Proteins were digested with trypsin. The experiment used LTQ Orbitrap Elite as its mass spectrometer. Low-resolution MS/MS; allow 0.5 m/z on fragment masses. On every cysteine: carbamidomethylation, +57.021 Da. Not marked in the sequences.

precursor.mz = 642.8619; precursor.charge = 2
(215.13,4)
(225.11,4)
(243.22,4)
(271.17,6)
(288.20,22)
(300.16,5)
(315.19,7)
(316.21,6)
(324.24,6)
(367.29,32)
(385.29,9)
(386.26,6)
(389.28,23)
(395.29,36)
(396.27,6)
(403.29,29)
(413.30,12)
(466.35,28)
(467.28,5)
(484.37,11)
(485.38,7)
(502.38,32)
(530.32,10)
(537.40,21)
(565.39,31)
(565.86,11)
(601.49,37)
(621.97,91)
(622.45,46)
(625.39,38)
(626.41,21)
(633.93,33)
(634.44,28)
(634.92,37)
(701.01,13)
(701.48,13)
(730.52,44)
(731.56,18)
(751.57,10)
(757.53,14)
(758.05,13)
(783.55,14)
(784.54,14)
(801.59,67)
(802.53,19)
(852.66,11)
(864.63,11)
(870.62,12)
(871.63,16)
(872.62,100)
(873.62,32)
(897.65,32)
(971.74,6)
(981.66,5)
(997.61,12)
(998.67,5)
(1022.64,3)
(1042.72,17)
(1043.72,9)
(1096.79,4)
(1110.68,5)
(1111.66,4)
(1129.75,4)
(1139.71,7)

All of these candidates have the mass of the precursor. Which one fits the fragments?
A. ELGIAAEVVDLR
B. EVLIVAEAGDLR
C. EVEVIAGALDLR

(A)
Tally of matched b and y ions: 15 for A, 6 for B and 4 for C.

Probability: 99%
Fragment matches: 215.13 a2; 225.11 b2-H2O; 243.22 b2; 288.20 y2; 300.16 b3; 385.29 y3-H2O or a4; 395.29 b4-H2O; 403.29 y3; 413.30 b4; 466.35 b5-H2O; 467.28 b5-H2O M+1; 484.37 b5; 502.38 y4; 537.40 b6-H2O; 601.49 y5; 633.93 precursor-H2O^2; 730.52 y6; 731.56 y6 M+1; 783.55 b8; 784.54 y7-NH3; 801.59 y7; 802.53 y7 M+1; 864.63 b9-H2O; 872.62 y8; 873.62 y8 M+1; 997.61 b10; 998.67 b10 M+1; 1042.72 y10; 1043.72 y10 M+1; 1110.68 b11; 1111.66 b11 M+1